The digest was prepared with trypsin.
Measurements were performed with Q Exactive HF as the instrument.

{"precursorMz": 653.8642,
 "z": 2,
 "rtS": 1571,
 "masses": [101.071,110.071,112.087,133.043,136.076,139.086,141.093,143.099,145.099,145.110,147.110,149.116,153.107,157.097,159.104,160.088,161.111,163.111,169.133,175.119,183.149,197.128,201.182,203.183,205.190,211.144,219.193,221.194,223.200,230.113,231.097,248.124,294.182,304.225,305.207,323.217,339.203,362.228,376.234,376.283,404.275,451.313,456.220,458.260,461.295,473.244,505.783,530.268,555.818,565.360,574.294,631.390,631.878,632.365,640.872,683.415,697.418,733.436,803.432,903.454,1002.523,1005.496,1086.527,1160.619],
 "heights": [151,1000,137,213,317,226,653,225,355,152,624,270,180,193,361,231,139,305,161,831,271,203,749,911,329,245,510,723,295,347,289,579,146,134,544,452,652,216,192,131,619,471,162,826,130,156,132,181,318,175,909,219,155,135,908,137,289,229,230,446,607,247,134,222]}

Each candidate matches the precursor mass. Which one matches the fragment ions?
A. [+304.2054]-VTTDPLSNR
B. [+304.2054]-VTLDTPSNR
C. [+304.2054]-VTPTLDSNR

Candidate B: [+304.2054]-VTLDTPSNR.

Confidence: very strong
Identified fragments: 574.294 (y5), 175.119 (y1), 404.275 (b1), 903.454 (y8), 733.436 (b4), 456.220 (y4-NH3), 473.244 (y4), 112.087 (imm. R-NH3), 376.283 (a1)